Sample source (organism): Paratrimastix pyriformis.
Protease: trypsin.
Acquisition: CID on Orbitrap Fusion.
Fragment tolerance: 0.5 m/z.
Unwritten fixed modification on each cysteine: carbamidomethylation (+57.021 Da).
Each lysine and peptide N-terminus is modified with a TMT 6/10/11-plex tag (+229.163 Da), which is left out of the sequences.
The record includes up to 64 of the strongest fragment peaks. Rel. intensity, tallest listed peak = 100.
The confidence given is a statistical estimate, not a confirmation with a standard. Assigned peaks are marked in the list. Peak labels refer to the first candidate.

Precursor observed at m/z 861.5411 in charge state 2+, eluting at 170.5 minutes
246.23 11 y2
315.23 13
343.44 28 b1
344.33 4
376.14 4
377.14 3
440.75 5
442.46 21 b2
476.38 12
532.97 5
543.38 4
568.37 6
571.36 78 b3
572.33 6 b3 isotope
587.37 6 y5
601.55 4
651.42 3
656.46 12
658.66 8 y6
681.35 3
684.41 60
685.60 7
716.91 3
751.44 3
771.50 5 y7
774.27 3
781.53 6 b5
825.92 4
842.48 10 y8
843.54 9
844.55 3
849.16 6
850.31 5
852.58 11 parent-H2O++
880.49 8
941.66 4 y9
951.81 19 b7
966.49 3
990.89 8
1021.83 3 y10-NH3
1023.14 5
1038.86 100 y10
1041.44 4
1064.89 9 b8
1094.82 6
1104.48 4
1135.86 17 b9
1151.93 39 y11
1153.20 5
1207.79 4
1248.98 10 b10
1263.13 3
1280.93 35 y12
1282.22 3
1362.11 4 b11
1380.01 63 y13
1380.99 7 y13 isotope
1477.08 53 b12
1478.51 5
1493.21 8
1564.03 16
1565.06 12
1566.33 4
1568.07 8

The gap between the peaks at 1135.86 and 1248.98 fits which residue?
A gap of 113.12 fits leucine or isoleucine (L/I), residue mass 113.08.

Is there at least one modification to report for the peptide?
None.

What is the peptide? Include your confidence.
IVELPVALALLDAR - 99%

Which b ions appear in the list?
b1, b2, b3, b5, b7, b8, b9, b10, b11 and b12.

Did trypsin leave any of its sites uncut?
Missed cleavages: none.

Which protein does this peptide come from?
Uncharacterized protein (PAPYR_1802, A0ABQ8US66), residues 8241 to 8254.

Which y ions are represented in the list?
y2, y5, y6, y7, y8, y9, y10, y11, y12 and y13.